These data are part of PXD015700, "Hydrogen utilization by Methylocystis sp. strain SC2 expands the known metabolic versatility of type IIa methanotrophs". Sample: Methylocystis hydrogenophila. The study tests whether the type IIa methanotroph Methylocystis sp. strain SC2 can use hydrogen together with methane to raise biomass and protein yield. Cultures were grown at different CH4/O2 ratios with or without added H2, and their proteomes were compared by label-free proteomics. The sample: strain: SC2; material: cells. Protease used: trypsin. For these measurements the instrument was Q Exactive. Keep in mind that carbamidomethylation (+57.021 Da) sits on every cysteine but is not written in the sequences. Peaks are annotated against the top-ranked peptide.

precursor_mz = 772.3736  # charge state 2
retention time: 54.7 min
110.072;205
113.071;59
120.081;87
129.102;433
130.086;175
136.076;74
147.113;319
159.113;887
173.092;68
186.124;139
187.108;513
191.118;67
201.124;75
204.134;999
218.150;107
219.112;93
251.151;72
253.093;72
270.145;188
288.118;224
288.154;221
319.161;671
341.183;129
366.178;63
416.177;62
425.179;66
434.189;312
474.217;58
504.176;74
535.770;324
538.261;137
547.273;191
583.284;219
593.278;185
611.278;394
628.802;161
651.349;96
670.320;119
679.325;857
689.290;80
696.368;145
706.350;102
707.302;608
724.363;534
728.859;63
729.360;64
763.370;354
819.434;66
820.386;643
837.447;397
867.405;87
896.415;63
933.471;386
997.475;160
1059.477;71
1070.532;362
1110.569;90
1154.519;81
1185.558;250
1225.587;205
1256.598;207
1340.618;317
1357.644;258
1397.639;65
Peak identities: 147.113 = y1 +K | 204.134 = y2 +G | 319.161 = y3 +D | 434.189 = y4 +D | 547.273 = y5 +L | 707.302 = y6 +C | 820.386 = y7 +I | 933.471 = y8 +L | 1070.532 = y9 +H | 535.770 = y9^2 | 1185.558 = y10 +D | 593.278 = y10^2 | 1256.598 = y11 +A | 628.802 = y11^2 | 1357.644 = y12 +T | 679.325 = y12^2 | 728.859 = y13^2 +V | 187.108 = b2 +SV | 288.154 = b3 +T | 474.217 = b5 +AD | 611.278 = b6 +H | 724.363 = b7 +L | 837.447 = b8 +I | 997.475 = b9 +C | 1110.569 = b10 +L | 1225.587 = b11 +D | 1340.618 = b12 +D | 1397.639 = b13 +G | 129.102 = y1-18 | 130.086 = y1-17 | 186.124 = y2-18 | 416.177 = y4-18 | 689.290 = y6-18 | 670.320 = y12-18^2 | 270.145 = b3-18 | 341.183 = b4-18 | 706.350 = b7-18 | 819.434 = b8-18 | 159.113 = a2 | 583.284 = a6 | 696.368 = a7 | 763.370 = p-18^2 | 173.092 = internal TA | 201.124 = internal VT | 251.151 = internal HL | 253.093 = internal DH | 288.118 = internal TAD | 366.178 = internal DHL | 425.179 = internal TADH | 504.176 = internal CLDD | 110.072 = imm(H) | 729.360 = y13^2 iso1
Proposed peptides:
1. SVTADHLICLDDGK, probability 99%
Modifications: only the fixed ones
Elemental formula: C64H106N18O24S
Theoretical neutral mass: 1542.7348 Da
Precursor mass error: -1.4 ppm
Share of listed intensity explained: 93%
Bond coverage: 13 of 13
Protein match: MucR family transcriptional regulator (EHO51_17345, A0A3G8MA11)
Protein positions: 70-83
Neutral mass: 1542.733 Da
Residues whose order the peaks leave open: none